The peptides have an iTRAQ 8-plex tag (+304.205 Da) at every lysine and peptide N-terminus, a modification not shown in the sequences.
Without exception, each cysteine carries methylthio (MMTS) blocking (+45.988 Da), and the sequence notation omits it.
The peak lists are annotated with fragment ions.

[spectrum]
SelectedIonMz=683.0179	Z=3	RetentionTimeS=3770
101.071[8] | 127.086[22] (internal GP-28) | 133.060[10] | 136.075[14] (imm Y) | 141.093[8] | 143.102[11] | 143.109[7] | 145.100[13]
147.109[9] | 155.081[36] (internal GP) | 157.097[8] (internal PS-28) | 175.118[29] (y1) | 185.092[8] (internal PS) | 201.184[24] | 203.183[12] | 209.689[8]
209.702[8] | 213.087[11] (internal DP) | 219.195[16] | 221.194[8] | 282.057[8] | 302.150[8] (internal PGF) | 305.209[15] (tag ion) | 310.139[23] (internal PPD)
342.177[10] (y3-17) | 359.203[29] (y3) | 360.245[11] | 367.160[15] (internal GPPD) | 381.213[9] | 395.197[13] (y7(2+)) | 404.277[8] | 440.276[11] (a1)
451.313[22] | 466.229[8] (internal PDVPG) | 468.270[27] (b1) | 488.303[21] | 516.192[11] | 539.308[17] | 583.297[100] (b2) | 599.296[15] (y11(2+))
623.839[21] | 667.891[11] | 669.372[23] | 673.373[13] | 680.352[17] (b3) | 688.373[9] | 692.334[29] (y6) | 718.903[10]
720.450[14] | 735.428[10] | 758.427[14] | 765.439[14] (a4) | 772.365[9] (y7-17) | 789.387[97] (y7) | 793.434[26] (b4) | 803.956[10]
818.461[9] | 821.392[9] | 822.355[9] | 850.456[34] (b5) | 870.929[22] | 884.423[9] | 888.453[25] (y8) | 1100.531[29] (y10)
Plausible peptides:
* YDPIGPPDVPGFEPSR: high, 99%
Modified residues: only the fixed ones
Chemical formula: C87[13C]7H139N22[15N]O28
Share of listed intensity explained: 61%
Backbone bonds with an ion: 11 of 15

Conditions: Sampled organism(s): Triticum aestivum. The sample: strain: near-isogenic line pair qDSI.4B.1-8; material: flag leaf; time: 7 days after anthesis; fraction: 8. Enzymatic digestion was performed using trypsin. Data acquired on Q Exactive HF.